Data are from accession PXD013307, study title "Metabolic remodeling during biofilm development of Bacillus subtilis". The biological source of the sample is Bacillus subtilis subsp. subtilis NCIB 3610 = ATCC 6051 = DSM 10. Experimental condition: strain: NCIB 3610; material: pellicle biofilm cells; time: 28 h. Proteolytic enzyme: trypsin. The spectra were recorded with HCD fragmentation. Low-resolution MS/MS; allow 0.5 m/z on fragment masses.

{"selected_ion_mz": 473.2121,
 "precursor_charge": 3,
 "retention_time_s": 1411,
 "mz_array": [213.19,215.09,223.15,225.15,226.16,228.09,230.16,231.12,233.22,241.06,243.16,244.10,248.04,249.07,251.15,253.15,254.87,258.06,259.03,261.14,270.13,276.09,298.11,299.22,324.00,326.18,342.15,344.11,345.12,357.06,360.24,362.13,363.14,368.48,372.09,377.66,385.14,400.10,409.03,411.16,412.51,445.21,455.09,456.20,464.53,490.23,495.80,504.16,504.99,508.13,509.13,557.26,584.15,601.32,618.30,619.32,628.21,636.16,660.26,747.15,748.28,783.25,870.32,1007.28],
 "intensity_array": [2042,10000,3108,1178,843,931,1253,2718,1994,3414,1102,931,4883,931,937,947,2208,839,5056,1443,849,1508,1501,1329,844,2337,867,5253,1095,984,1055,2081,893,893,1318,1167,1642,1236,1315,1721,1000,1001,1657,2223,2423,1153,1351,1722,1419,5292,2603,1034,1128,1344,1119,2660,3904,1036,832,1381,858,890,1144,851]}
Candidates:
  YSC(+57.02)HSFQPYTK: 0.99
PTMs: carbamidomethylation on C3
Chemical formula: C64H88N16O19S
Calculated mass: 1416.6132 Da
Precursor mass error: +0.9 ppm
Intensity explained: 24%
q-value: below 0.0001
From protein: Uncharacterized N-acetyltransferase YitH (yitH, O06743)
Protein positions: 127-137
Species: Bacillus subtilis
Fragment matches:
248.04: y2
508.13: y4
783.25: y6
870.32: y7
584.15: y9^2+
628.21: y10^2+
251.15: b2
490.23: y4-H2O
223.15: a2
411.16: y3 or b3
504.16: b8^2+ or y8^2+
636.16: y5 or b10^2+
1007.28: b8 or y8